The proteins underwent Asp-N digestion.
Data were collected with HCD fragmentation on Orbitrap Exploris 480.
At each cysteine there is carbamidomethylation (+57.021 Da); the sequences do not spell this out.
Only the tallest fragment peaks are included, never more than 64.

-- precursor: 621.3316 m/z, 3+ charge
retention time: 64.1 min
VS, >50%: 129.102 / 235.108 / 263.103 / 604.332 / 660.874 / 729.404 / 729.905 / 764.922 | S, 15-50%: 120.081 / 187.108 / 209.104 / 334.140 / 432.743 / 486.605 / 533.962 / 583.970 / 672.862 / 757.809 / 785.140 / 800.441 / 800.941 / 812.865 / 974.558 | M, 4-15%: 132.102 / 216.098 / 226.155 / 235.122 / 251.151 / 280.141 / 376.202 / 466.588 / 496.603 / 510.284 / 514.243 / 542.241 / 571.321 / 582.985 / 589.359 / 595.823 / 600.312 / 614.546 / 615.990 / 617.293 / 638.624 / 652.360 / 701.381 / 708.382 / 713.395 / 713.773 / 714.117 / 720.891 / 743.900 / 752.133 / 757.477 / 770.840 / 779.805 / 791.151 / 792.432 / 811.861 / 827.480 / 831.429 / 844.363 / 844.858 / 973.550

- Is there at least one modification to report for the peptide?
  No, nothing to report.

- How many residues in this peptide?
  A total of 16 residues.

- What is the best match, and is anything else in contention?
  DFAAHLTLEHRAPRDL (confidence 90%)

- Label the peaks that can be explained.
  132.10 -> y1+, 571.32 -> y5+, 432.74 -> y7++, 604.33 -> y10++, 660.87 -> y11++, 729.40 -> y12++, 764.92 -> y13++, 510.28 -> y13+++, 800.44 -> y14++, 533.96 -> y14+++, 582.99 -> y15+++, 263.10 -> b2+, 334.14 -> b3+, 542.24 -> b5+, 595.82 -> y10-NH3++, 652.36 -> y11-NH3++, 720.89 -> y12-NH3++, 235.11 -> a2+, 514.24 -> a5+, 209.10 -> internal-AH, 251.15 -> internal-HL, 280.14 -> internal-AAH, 120.08 -> imm. F, 729.91 -> y12++ isotope, 800.94 -> y14++ isotope